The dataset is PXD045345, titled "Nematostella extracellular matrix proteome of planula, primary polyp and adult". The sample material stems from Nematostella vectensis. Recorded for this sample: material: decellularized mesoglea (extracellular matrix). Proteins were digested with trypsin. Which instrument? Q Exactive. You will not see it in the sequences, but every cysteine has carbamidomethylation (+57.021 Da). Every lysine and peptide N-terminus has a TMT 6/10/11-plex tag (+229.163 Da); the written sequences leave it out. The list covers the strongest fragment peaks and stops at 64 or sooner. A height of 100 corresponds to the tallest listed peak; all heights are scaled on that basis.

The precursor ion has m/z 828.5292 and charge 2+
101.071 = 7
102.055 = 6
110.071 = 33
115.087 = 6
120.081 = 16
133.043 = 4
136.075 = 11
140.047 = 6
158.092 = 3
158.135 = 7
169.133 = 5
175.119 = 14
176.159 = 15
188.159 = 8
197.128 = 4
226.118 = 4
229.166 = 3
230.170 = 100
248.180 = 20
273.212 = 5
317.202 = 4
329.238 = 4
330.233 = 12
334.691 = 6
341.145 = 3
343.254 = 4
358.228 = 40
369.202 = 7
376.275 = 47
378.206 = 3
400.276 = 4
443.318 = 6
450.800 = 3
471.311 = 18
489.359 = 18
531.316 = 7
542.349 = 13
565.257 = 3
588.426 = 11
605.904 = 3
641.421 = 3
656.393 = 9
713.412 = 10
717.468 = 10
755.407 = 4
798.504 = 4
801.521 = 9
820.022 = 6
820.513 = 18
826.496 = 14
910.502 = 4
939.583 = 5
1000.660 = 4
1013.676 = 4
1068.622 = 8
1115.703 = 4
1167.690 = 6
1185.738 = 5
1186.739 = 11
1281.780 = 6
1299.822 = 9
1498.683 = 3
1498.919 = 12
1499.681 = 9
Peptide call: QIANGLIEVIK [high, 99%]
Modified residues: only the fixed ones | Calculated monoisotopic mass: 1655.0387 Da | Precursor mass error: +3.1 ppm | Bonds covered: 10 of 10 | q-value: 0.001 | Organism: Nematostella vectensis | Neutral mass: 1655.044 Da | Order not fixed by the main ion series: none
Fragment assignments:
101.071 → imm(Q)
102.055 → imm(E)
230.170 → cleaved tag
330.233 → a1
358.228 → b1
376.275 → y1
443.318 → a2
471.311 → b2
489.359 → y2
542.349 → b3
588.426 → y3
656.393 → b4
713.412 → b5
717.468 → y4
798.504 → a6
826.496 → b6
939.583 → b7
1000.660 → y7
1068.622 → b8
1167.690 → b9
1185.738 → y9